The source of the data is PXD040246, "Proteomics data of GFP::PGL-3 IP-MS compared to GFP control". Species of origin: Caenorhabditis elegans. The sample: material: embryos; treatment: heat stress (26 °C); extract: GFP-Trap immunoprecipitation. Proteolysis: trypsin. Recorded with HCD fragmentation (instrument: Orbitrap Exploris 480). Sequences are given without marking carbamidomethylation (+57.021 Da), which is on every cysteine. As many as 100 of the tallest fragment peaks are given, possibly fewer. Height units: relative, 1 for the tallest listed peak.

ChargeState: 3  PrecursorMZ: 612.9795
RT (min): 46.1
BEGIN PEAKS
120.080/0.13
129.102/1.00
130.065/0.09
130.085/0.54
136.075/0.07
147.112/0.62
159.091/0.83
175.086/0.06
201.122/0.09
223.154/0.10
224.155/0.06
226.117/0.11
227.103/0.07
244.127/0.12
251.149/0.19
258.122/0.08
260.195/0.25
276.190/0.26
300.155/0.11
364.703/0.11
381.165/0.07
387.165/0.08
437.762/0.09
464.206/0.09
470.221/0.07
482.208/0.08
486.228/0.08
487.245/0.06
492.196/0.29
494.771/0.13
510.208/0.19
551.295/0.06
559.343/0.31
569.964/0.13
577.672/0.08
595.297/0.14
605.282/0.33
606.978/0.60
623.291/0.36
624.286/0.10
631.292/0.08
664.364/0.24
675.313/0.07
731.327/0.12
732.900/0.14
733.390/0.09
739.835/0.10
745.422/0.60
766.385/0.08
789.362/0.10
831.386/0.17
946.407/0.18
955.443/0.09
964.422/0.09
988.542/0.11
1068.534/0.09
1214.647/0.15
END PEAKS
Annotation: 147.112 y(1) +K, 260.195 y(2) +I, 559.343 y(5) +AEV, 745.422 y(6) +W, 988.542 y(8) +DK, 494.771 y(8)++, 1214.647 y(10) +PE, 664.364 y(11)++ +L, 732.900 y(12)++ +H, 569.964 y(14)+++ +GW, 510.208 b(4), 623.291 b(5) +L, 964.422 b(8) +PED, 675.313 b(11)++ +KWA, 739.835 b(12)++ +E, 789.362 b(13)++ +V, 129.102 y(1)-H2O, 130.085 y(1)-NH3, 364.703 y(6)-NH3++, 492.196 b(4)-H2O, 605.282 b(5)-H2O, 831.386 b(7)-H2O, 946.407 b(8)-H2O, 731.327 b(12)-NH3++, 595.297 a(5), 606.978 precursor-H2O+++, 223.154 internal HL-CO, 227.103 internal PE, 244.127 internal DK, 251.149 internal HL, 258.122 internal WA, 300.155 internal AEV, 381.165 internal GWH, 387.165 internal WAE, 470.221 internal PEDK, 159.091 Imm-W
Sequence: EGWHLPEDKWAEVIK
Probability: 0.99
Elemental formula: C86H125N21O24 | Theoretical neutral mass: 1835.9206 Da | Explained intensity: 82% | Source protein: P-granule-associated protein deps-1 (deps-1, Q9N303) | Species: Caenorhabditis elegans